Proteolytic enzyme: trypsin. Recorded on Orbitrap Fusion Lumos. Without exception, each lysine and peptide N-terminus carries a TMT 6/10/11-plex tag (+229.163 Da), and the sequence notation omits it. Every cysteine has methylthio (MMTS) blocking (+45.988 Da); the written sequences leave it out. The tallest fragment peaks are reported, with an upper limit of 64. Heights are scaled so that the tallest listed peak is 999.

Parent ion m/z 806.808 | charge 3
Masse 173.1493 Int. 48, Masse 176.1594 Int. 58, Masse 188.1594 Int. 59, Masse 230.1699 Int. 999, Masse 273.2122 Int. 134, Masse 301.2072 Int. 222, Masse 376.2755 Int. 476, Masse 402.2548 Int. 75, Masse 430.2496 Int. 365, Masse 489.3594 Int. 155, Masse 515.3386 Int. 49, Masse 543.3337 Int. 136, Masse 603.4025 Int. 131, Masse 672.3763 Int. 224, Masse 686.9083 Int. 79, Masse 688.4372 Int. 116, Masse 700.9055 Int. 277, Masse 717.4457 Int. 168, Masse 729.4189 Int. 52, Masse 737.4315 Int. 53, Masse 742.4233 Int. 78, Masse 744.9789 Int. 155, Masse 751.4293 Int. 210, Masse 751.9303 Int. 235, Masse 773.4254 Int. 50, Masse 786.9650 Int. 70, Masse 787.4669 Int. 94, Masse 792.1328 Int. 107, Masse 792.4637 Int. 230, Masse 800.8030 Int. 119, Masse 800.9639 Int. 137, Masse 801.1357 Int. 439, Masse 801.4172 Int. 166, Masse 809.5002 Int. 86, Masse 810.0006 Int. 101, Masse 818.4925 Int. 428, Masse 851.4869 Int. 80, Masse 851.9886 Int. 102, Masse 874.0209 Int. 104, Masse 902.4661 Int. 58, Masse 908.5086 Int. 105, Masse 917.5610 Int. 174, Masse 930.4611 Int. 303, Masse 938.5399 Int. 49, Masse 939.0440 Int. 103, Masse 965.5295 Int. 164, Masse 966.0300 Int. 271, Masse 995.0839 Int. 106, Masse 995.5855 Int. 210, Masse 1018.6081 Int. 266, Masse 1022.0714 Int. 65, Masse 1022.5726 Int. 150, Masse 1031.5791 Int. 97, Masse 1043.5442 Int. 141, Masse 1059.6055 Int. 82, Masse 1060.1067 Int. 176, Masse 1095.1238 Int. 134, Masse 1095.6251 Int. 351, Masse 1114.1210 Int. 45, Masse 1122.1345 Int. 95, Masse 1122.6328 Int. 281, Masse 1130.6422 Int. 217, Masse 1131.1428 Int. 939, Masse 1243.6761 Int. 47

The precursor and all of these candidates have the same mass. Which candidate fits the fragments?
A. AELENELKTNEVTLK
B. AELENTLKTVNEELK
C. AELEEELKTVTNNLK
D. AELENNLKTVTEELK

Best fit: C
Compare the matched b and y ions: 13 for A, 12 for B, 28 for C and 12 for D.

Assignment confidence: very high, 99%
Ion assignments:
mz,ion
376.2755,y(1)
489.3594,y(2)
603.4025,y(3)
717.4457,y(4)
818.4925,y(5)
917.5610,y(6)
1018.6081,y(7)
688.4372,y(8)(2+)
744.9789,y(9)(2+)
809.5002,y(10)(2+)
874.0209,y(11)(2+)
938.5399,y(12)(2+)
995.0839,y(13)(2+)
1059.6055,y(14)(2+)
301.2072,b(1)
430.2496,b(2)
543.3337,b(3)
672.3763,b(4)
801.4172,b(5)
930.4611,b(6)
1043.5442,b(7)
700.9055,b(8)(2+)
751.4293,b(9)(2+)
800.9639,b(10)(2+)
851.4869,b(11)(2+)
908.5086,b(12)(2+)
965.5295,b(13)(2+)
1022.0714,b(14)(2+)
742.4233,b(9)-H2O(2+)
273.2122,a(1)
402.2548,a(2)
515.3386,a(3)
773.4254,a(5)
902.4661,a(6)
800.8030,p-H2O(3+)
801.1357,p-NH3(3+)
230.1699,cleaved tag
751.9303,b(9)(2+) 13C
810.0006,y(10)(2+) 13C
851.9886,b(11)(2+) 13C
939.0440,y(12)(2+) 13C
966.0300,b(13)(2+) 13C
995.5855,y(13)(2+) 13C
1022.5726,b(14)(2+) 13C
1060.1067,y(14)(2+) 13C